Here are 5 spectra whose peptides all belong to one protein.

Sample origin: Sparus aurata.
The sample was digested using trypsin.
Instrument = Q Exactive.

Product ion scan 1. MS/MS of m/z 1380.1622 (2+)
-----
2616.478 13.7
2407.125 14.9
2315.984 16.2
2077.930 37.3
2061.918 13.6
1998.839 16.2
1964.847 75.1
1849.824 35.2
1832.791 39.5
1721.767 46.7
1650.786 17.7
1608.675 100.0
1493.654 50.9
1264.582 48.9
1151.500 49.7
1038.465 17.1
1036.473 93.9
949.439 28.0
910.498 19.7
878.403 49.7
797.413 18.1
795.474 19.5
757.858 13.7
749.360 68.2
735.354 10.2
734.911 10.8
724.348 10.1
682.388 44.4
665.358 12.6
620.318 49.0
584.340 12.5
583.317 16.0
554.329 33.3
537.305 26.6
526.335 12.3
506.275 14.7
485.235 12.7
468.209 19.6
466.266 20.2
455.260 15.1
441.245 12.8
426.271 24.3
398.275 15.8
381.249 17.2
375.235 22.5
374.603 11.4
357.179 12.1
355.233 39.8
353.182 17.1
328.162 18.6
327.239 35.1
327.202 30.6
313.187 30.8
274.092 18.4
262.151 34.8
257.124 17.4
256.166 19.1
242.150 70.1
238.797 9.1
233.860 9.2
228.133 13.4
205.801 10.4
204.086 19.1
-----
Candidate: VAALAQQLDQLDNDLDSAEENMLSR [confident]
Ion assignments:
-----
2616.478 13.7 <none>
2407.125 14.9 <none>
2315.984 16.2 <none>
2077.930 37.3 <y18>
2061.918 13.6 <none>
1998.839 16.2 <none>
1964.847 75.1 <y17>
1849.824 35.2 <y16>
1832.791 39.5 <y16-NH3>
1721.767 46.7 <y15>
1650.786 17.7 <none>
1608.675 100.0 <y14>
1493.654 50.9 <y13>
1264.582 48.9 <y11>
1151.500 49.7 <y10>
1038.465 17.1 <none>
1036.473 93.9 <y9>
949.439 28.0 <y8>
910.498 19.7 <b9>
878.403 49.7 <y7>
797.413 18.1 <none>
795.474 19.5 <b8>
757.858 13.7 <none>
749.360 68.2 <y6>
735.354 10.2 <none>
734.911 10.8 <none>
724.348 10.1 <none>
682.388 44.4 <b7>
665.358 12.6 <b7-NH3>
620.318 49.0 <y5>
584.340 12.5 <none>
583.317 16.0 <none>
554.329 33.3 <b6>
537.305 26.6 <b6-NH3>
526.335 12.3 <a6>
506.275 14.7 <y4>
485.235 12.7 <int. QQLD>
468.209 19.6 <none>
466.266 20.2 <none>
455.260 15.1 <none>
441.245 12.8 <int. LAQQ>
426.271 24.3 <b5>
398.275 15.8 <a5>
381.249 17.2 <none>
375.235 22.5 <y3>
374.603 11.4 <none>
357.179 12.1 <int. QLD>
355.233 39.8 <b4>
353.182 17.1 <none>
328.162 18.6 <int. AQQ>
327.239 35.1 <a4>
327.202 30.6 <int. AALA>
313.187 30.8 <int. LAQ>
274.092 18.4 <none>
262.151 34.8 <y2>
257.124 17.4 <int. QQ>
256.166 19.1 <int. AAL>
242.150 70.1 <b3>
238.797 9.1 <none>
233.860 9.2 <none>
228.133 13.4 <none>
205.801 10.4 <none>
204.086 19.1 <none>
-----

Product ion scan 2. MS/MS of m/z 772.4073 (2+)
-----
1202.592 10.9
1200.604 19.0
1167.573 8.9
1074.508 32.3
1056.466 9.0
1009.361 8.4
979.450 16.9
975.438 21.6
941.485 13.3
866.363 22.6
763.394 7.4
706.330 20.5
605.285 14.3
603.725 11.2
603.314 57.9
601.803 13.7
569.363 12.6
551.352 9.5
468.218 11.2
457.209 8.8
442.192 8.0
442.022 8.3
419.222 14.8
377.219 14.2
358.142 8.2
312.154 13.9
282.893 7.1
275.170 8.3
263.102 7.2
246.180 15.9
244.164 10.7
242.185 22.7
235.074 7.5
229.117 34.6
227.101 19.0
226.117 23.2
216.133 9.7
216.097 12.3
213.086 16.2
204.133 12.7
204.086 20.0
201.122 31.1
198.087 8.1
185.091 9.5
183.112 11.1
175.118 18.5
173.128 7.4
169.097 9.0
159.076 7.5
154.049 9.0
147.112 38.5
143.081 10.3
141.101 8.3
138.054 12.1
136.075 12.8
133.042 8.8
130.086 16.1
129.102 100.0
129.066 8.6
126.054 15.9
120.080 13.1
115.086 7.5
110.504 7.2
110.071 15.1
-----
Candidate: EVLKVEQDPEMVK [confident]
Ion assignments:
-----
1202.592 10.9 <y10>
1200.604 19.0 <none>
1167.573 8.9 <b10>
1074.508 32.3 <y9>
1056.466 9.0 <none>
1009.361 8.4 <none>
979.450 16.9 <none>
975.438 21.6 <y8>
941.485 13.3 <b8>
866.363 22.6 <none>
763.394 7.4 <precursor-H2O^2+>
706.330 20.5 <none>
605.285 14.3 <none>
603.725 11.2 <none>
603.314 57.9 <y5>
601.803 13.7 <y10^2+>
569.363 12.6 <b5>
551.352 9.5 <b5-H2O>
468.218 11.2 <none>
457.209 8.8 <int. PEMV>
442.192 8.0 <none>
442.022 8.3 <none>
419.222 14.8 <none>
377.219 14.2 <y3>
358.142 8.2 <int. PEM>
312.154 13.9 <none>
282.893 7.1 <none>
275.170 8.3 <none>
263.102 7.2 <none>
246.180 15.9 <y2>
244.164 10.7 <none>
242.185 22.7 <none>
235.074 7.5 <none>
229.117 34.6 <b2>
227.101 19.0 <none>
226.117 23.2 <none>
216.133 9.7 <none>
216.097 12.3 <none>
213.086 16.2 <none>
204.133 12.7 <none>
204.086 20.0 <none>
201.122 31.1 <a2>
198.087 8.1 <none>
185.091 9.5 <none>
183.112 11.1 <none>
175.118 18.5 <none>
173.128 7.4 <none>
169.097 9.0 <none>
159.076 7.5 <none>
154.049 9.0 <none>
147.112 38.5 <y1>
143.081 10.3 <none>
141.101 8.3 <none>
138.054 12.1 <none>
136.075 12.8 <none>
133.042 8.8 <none>
130.086 16.1 <y1-NH3>
129.102 100.0 <y1-H2O>
129.066 8.6 <none>
126.054 15.9 <none>
120.080 13.1 <none>
115.086 7.5 <none>
110.504 7.2 <none>
110.071 15.1 <none>
-----

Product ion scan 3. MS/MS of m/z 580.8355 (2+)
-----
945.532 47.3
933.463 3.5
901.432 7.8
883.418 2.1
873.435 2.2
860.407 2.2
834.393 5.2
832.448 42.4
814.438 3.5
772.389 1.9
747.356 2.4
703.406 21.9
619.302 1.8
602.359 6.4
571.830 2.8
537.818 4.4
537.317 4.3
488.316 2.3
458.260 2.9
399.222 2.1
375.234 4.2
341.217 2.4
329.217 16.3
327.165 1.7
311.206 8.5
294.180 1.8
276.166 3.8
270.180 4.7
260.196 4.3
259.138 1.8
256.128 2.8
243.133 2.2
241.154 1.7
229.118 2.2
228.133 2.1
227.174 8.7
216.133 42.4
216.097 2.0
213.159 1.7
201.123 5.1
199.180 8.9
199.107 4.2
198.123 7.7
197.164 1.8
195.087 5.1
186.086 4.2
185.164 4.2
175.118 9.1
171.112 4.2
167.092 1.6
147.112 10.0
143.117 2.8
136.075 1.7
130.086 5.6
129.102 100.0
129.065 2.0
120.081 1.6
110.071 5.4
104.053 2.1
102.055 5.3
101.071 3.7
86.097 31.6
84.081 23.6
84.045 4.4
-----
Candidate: SKIETNLVTR [confident]
Ion assignments:
-----
945.532 47.3 <y8>
933.463 3.5 <none>
901.432 7.8 <none>
883.418 2.1 <none>
873.435 2.2 <none>
860.407 2.2 <none>
834.393 5.2 <none>
832.448 42.4 <y7>
814.438 3.5 <y7-H2O>
772.389 1.9 <none>
747.356 2.4 <none>
703.406 21.9 <y6>
619.302 1.8 <none>
602.359 6.4 <y5>
571.830 2.8 <precursor-H2O^2+>
537.818 4.4 <y9^2+ isotope>
537.317 4.3 <y9^2+>
488.316 2.3 <y4>
458.260 2.9 <b4>
399.222 2.1 <none>
375.234 4.2 <y3>
341.217 2.4 <none>
329.217 16.3 <b3>
327.165 1.7 <none>
311.206 8.5 <b3-H2O>
294.180 1.8 <none>
276.166 3.8 <y2>
270.180 4.7 <none>
260.196 4.3 <none>
259.138 1.8 <y2-NH3>
256.128 2.8 <none>
243.133 2.2 <int. IE>
241.154 1.7 <none>
229.118 2.2 <none>
228.133 2.1 <int. NL>
227.174 8.7 <none>
216.133 42.4 <b2>
216.097 2.0 <int. TN>
213.159 1.7 <int. LV>
201.123 5.1 <int. VT>
199.180 8.9 <none>
199.107 4.2 <b2-NH3>
198.123 7.7 <b2-H2O>
197.164 1.8 <none>
195.087 5.1 <none>
186.086 4.2 <none>
185.164 4.2 <int. LV-CO>
175.118 9.1 <y1>
171.112 4.2 <none>
167.092 1.6 <none>
147.112 10.0 <none>
143.117 2.8 <none>
136.075 1.7 <none>
130.086 5.6 <none>
129.102 100.0 <none>
129.065 2.0 <none>
120.081 1.6 <none>
110.071 5.4 <none>
104.053 2.1 <none>
102.055 5.3 <imm. E>
101.071 3.7 <none>
86.097 31.6 <imm. L/I>
84.081 23.6 <imm. K-NH3>
84.045 4.4 <imm. E-H2O>
-----
Further peaks fit a co-eluting peptide: LLVSGAGASQEK/2 at m/z 580.32, with 147.11 = y1; 227.17 = b2; 619.30 = y6; 747.36 = y8; 834.39 = y9; 933.46 = y10

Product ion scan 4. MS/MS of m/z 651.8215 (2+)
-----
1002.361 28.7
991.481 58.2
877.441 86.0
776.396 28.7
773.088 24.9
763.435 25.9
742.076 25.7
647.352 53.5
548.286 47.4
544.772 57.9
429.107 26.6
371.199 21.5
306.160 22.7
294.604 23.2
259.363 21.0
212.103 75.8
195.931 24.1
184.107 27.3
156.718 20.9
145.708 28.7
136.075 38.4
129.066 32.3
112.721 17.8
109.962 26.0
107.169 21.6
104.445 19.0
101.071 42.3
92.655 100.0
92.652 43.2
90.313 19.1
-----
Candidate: VDPNTEVEIMR [confident]
Ion assignments:
-----
1002.361 28.7 <none>
991.481 58.2 <y8>
877.441 86.0 <y7>
776.396 28.7 <y6>
773.088 24.9 <none>
763.435 25.9 <none>
742.076 25.7 <none>
647.352 53.5 <y5>
548.286 47.4 <y4>
544.772 57.9 <y9^2+>
429.107 26.6 <none>
371.199 21.5 <none>
306.160 22.7 <y2>
294.604 23.2 <none>
259.363 21.0 <none>
212.103 75.8 <none>
195.931 24.1 <none>
184.107 27.3 <none>
156.718 20.9 <none>
145.708 28.7 <none>
136.075 38.4 <none>
129.066 32.3 <none>
112.721 17.8 <none>
109.962 26.0 <none>
107.169 21.6 <none>
104.445 19.0 <none>
101.071 42.3 <none>
92.655 100.0 <none>
92.652 43.2 <none>
90.313 19.1 <none>
-----

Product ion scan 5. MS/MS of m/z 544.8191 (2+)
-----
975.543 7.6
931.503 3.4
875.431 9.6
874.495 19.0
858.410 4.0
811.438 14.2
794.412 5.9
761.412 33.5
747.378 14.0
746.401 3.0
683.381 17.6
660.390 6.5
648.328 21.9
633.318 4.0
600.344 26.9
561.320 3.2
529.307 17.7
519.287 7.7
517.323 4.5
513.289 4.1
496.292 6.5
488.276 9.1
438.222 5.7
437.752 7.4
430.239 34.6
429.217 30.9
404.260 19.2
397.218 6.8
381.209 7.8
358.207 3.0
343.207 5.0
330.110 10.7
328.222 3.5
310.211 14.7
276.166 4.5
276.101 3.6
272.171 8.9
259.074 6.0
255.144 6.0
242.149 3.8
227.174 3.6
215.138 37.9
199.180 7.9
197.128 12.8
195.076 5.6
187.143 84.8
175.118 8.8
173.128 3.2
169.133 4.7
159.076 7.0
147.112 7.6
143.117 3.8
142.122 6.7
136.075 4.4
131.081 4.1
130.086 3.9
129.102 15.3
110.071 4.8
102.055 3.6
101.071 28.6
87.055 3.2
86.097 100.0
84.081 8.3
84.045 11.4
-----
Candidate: ITILEDTRK [confident]
Ion assignments:
-----
975.543 7.6 <y8>
931.503 3.4 <none>
875.431 9.6 <none>
874.495 19.0 <y7>
858.410 4.0 <none>
811.438 14.2 <none>
794.412 5.9 <none>
761.412 33.5 <y6>
747.378 14.0 <none>
746.401 3.0 <none>
683.381 17.6 <none>
660.390 6.5 <none>
648.328 21.9 <y5>
633.318 4.0 <none>
600.344 26.9 <none>
561.320 3.2 <none>
529.307 17.7 <none>
519.287 7.7 <y4>
517.323 4.5 <none>
513.289 4.1 <none>
496.292 6.5 <none>
488.276 9.1 <y8^2+>
438.222 5.7 <none>
437.752 7.4 <y7^2+>
430.239 34.6 <none>
429.217 30.9 <none>
404.260 19.2 <y3>
397.218 6.8 <none>
381.209 7.8 <y6^2+>
358.207 3.0 <none>
343.207 5.0 <none>
330.110 10.7 <none>
328.222 3.5 <b3>
310.211 14.7 <b3-H2O>
276.166 4.5 <none>
276.101 3.6 <none>
272.171 8.9 <none>
259.074 6.0 <none>
255.144 6.0 <none>
242.149 3.8 <none>
227.174 3.6 <int. IL>
215.138 37.9 <b2>
199.180 7.9 <int. IL-CO>
197.128 12.8 <b2-H2O>
195.076 5.6 <none>
187.143 84.8 <a2>
175.118 8.8 <none>
173.128 3.2 <none>
169.133 4.7 <none>
159.076 7.0 <none>
147.112 7.6 <y1>
143.117 3.8 <none>
142.122 6.7 <none>
136.075 4.4 <none>
131.081 4.1 <none>
130.086 3.9 <y1-NH3>
129.102 15.3 <y1-H2O>
110.071 4.8 <none>
102.055 3.6 <imm. E>
101.071 28.6 <none>
87.055 3.2 <none>
86.097 100.0 <imm. L/I>
84.081 8.3 <imm. K-NH3>
84.045 11.4 <imm. E-H2O>
-----
Further peaks fit a co-eluting peptide: TLQM[+15.9949]AVSAPR/2 at m/z 545.29, with 175.12 = y1; 272.17 = y2; 343.21 = y3; 430.24 = y4; 529.31 = y5; 600.34 = y6; 747.38 = y7

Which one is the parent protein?
Envoplakin a (evpla, A0A671YGU6).